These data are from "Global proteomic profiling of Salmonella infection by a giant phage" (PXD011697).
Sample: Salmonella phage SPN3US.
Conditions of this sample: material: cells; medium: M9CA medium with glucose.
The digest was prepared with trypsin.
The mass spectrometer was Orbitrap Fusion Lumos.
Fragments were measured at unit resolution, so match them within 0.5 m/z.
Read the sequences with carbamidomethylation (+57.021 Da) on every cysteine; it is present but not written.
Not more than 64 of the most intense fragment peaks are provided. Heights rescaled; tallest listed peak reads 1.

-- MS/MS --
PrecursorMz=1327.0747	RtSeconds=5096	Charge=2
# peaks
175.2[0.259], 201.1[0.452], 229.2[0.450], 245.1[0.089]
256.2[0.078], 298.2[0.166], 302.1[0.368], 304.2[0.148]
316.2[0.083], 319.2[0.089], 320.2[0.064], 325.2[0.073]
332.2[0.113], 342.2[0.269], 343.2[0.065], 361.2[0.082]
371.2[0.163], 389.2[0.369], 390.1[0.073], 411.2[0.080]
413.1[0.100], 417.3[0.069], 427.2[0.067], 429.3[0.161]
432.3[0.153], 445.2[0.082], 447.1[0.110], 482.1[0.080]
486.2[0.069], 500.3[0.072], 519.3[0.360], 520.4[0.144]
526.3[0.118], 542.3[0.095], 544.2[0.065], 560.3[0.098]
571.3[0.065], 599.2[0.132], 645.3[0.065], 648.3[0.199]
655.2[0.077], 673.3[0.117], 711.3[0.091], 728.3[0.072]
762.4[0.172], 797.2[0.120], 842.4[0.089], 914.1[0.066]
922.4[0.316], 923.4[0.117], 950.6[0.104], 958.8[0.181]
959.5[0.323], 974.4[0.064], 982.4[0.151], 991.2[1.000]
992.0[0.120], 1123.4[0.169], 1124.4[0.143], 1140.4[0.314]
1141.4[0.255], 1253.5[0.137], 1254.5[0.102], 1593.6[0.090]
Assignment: DILSDEPGM[Oxidation]SPLEIW[Dioxidation]CNESQER
Estimated probability: 0.90
Mods: oxidation on M9 and dioxidation on W15
Monoisotopic mass: 2652.1320 Da
Error: +1.1 ppm
Bonds covered: 17 of 21
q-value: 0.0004
Order not shown by the fragments: D1-I2, P7-G8, P11-E13
Fragment ions: y1 (175.2); a2 (201.1); b2 (229.2); y2 (304.2); b3-NH3 (325.2); b3 (342.2); b4-H2O (411.2); b4 (429.3); y3 (432.3); y4 (519.3); y4 iso1 (520.4); b5-H2O (526.3); b5 (544.2); a6 (645.3); y5 (648.3); b6-H2O (655.2); b6 (673.3); y6 (762.4); y12++ (797.2); y14++ (914.1); y7 (922.4); y7 iso1 (923.4); b9 (974.4); y16++ (991.2); y8-NH3 (1123.4); y8-NH3 iso1 (1124.4); y8 (1140.4); y8 iso1 (1141.4); y9 (1253.5); y9 iso1 (1254.5)